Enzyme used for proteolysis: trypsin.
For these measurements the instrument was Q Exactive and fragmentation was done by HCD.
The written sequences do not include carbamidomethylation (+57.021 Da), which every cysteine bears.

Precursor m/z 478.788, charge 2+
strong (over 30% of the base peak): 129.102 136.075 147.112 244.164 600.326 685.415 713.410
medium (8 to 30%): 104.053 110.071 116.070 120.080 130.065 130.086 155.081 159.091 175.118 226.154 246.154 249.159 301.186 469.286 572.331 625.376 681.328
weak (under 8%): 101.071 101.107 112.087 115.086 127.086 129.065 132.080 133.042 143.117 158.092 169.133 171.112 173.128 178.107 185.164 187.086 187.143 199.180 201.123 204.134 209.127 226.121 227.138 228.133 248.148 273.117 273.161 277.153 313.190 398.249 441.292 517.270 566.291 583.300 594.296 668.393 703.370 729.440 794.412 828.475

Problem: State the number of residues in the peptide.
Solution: The peptide is 8 residues long.

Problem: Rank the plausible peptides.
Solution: RIQAMIPK [98%]

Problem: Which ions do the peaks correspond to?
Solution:
101.071,Q immonium
101.107,K immonium
104.053,M immonium
112.087,R-NH3 immonium
129.102,y1-H2O
130.086,y1-NH3
147.112,y1
226.154,y2-H2O
227.138,y2-NH3
244.164,y2
398.249,b3
441.292,a4
469.286,b4
572.331,a5
583.300,b5-NH3
600.326,b5
685.415,a6
713.410,b6

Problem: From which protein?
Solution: Pulmonary surfactant-associated protein B (SFTPB, P07988, Homo sapiens), residues 217 to 224.

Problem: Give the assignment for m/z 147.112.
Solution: m/z 147.112 is due to y1, that is, the last residue (K), charge 1+.

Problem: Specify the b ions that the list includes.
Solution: b3, b4, b5 and b6.